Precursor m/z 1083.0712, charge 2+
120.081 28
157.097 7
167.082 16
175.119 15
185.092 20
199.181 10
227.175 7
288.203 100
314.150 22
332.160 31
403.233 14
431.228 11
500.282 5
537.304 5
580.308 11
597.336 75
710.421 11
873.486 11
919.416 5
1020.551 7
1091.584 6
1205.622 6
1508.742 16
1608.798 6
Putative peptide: LLPSFVSSENAFYLPPDLR
Posterior probability: 99%
Other candidates: -
Elemental formula: C102H153N23O29
Calculated monoisotopic mass: 2164.1205 Da
Intensity explained: 96%
Bond coverage: 12 of 18
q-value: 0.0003
Measured neutral mass: 2164.128 Da
Identified fragments:
120.081 28 imm. F
157.097 7 int PS-CO
167.082 16 int PS-H2O
175.119 15 y1
185.092 20 int PS
199.181 10 a2
227.175 7 b2
288.203 100 y2
314.150 22 int PSF-H2O
332.160 31 int PSF
403.233 14 y3
431.228 11 int PSFV
500.282 5 y4
537.304 5 ?
580.308 11 y5-NH3
597.336 75 y5
710.421 11 y6
873.486 11 y7
919.416 5 ?
1020.551 7 y8
1091.584 6 y9
1205.622 6 y10
1508.742 16 y13
1608.798 6 ?

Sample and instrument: Taxonomy: Mus musculus. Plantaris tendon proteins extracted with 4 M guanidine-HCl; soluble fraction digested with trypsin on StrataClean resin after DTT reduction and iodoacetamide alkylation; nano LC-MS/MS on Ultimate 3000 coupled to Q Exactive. Experimental condition: material: plantaris tendon; genotype: wild type; treatment: mechanical overload; time: 14 days overload; extract: 4 M guanidine-HCl soluble fraction. The protease used was trypsin. The measurements were made on Q Exactive.